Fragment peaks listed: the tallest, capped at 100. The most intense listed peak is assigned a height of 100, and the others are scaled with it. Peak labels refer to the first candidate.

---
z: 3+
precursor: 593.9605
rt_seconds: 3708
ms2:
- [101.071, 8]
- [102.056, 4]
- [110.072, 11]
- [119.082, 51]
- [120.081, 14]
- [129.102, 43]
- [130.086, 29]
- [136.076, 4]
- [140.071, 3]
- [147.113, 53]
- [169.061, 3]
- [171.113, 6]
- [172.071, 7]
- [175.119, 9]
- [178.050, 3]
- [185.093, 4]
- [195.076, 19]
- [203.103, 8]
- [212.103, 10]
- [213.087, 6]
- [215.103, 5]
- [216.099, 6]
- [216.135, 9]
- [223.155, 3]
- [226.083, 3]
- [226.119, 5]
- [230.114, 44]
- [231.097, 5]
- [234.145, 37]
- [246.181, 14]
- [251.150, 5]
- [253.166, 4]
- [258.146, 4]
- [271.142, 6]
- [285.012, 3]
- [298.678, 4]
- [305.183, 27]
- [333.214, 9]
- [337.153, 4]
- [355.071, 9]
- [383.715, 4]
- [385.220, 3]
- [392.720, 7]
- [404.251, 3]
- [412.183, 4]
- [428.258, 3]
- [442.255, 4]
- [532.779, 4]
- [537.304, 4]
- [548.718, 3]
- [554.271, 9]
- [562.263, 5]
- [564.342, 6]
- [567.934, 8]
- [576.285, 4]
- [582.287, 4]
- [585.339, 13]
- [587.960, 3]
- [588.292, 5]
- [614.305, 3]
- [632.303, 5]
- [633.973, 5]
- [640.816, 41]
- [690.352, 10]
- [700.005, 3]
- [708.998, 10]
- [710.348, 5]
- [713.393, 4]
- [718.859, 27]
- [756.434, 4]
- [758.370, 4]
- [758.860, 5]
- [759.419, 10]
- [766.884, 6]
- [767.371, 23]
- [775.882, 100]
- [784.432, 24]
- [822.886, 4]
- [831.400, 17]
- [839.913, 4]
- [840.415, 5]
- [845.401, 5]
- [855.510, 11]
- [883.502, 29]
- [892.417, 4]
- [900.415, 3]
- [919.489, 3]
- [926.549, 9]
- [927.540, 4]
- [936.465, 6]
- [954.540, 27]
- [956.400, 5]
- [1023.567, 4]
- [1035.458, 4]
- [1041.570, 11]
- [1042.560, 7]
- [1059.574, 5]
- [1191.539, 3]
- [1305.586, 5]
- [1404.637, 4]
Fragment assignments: [(101.071, "imm. Q"), (102.056, "imm. E"), (120.081, "imm. F"), (129.102, "y1-18"), (130.086, "y1-17"), (147.113, "y1"), (172.071, "int NG"), (212.103, "b2-18"), (213.087, "b2-17"), (230.114, "b2"), (246.181, "y2"), (271.142, "int NGV"), (333.214, "y3"), (532.779, "y9^2"), (537.304, "y5"), (587.960, "precursor-18^3"), (588.292, "precursor-18^3+i"), (632.303, "y11-17^2"), (640.816, "y11^2"), (690.352, "y12^2"), (710.348, "y13-17^2"), (718.859, "y13^2"), (766.884, "y14-18^2"), (767.371, "y14-17^2"), (775.882, "y14^2"), (831.400, "y15-17^2"), (839.913, "y15^2"), (840.415, "y15^2+i")]
Suggested sequence: TQNGVSEREQNGFSVK (confidence 0.99)
Modifications: none; Elemental formula: C73H118N24O28; Calculated monoisotopic mass: 1778.8547 Da; Mass error: +2.8 ppm; Measured neutral mass: 1778.860 Da

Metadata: The sample was sourced from Homo sapiens. Sample conditions: material: cell line; strain: IOSE7576. The digesting enzyme was trypsin. Fragmented by HCD.